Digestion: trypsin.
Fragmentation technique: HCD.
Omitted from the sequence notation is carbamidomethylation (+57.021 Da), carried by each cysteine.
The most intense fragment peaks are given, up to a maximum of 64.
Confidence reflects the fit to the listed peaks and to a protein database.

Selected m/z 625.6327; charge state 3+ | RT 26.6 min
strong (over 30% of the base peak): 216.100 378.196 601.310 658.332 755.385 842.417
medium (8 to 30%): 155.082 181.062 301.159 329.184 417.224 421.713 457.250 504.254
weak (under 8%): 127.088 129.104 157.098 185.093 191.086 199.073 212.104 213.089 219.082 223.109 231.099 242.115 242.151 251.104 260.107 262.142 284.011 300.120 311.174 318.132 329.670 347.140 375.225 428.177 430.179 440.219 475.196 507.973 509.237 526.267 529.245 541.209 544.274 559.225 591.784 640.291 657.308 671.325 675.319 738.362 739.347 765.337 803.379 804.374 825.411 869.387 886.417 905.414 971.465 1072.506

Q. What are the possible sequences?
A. {"SQLQSMQTESPGPSGNAR": 0.99}

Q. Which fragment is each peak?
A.
127.088 → internal PG-CO
155.082 → internal PG
157.098 → internal SP-CO
185.093 → internal SP
191.086 → internal SM-CO
199.073 → b2-NH3
213.089 → internal TE-H2O
216.100 → b2
219.082 → internal SM
231.099 → internal TE
242.115 → internal SPG
242.151 → internal QL
260.107 → internal MQ
300.120 → internal TES-H2O
301.159 → y6²⁺
311.174 → b3-H2O
318.132 → internal TES
329.184 → b3
329.670 → y7²⁺
347.140 → internal QSM
378.196 → y8²⁺
417.224 → y4
421.713 → y9²⁺
440.219 → b4-NH3
504.254 → y5
526.267 → b5-H2O
544.274 → b5
591.784 → y12-H2O²⁺
601.310 → y6
657.308 → b6-H2O
658.332 → y7
675.319 → b6
738.362 → y8-NH3
755.385 → y8
765.337 → y15-NH3²⁺
803.379 → b7
842.417 → y9
886.417 → b8-H2O
971.465 → y10
1072.506 → y11

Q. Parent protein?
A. Transmembrane protein 139 (TMEM139, Q8IV31), residues 65 to 82.

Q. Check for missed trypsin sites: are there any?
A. Missed sites: 0.